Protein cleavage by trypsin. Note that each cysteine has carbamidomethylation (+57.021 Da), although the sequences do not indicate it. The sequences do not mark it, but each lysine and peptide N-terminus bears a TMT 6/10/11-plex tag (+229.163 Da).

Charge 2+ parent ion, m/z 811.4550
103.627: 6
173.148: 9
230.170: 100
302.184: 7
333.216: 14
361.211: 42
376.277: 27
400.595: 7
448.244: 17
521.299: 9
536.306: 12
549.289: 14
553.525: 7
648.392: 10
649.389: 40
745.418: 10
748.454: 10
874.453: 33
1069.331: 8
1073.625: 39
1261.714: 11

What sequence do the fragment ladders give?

Precursor (2+) at m/z 811.4550: neutral mass 1620.895 Da.

y-ion series, C-terminus onward, starting at 19.018 (water plus a proton):
y1 376.277: +357.259 = K(+229.16)
y2 536.306: +160.029 = C(+57.02)
y3 649.389: +113.083 = L/I
y4 748.454: +99.065 = V
y? 1073.625: +325.171 = a stretch of undetermined residues
y? 1261.714: +188.089 = a gap consistent with S + T
What remains between the final y ion and the whole peptide (MH+)? 360.19 = M with the terminal +229.16

b series, read from the N-terminus, starting from a proton (1.007):
b1 361.211: +360.204 = M with the terminal +229.16
b2 448.244: +87.033 = S
b3 549.289: +101.045 = T
b5 745.418: +196.129 = a gap consistent with P + V
b6 874.453: +129.035 = E

Sequence with mass gaps: MST[196.129]EVLCK. Read L as L or I.

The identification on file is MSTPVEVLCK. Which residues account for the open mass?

196.129 = PV (calculated 196.121)
Its calculated mass is 1620.898 Da, and the precursor gives 1620.895.

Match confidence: very strong, 99%
Peak labels:
  376.277 y1
  536.306 y2
  649.389 y3
  748.454 y4
  1073.625 y7
  1261.714 y9
  361.211 b1
  448.244 b2
  549.289 b3
  745.418 b5
  874.453 b6
  333.216 a1
  521.299 a3
  230.170 tag ion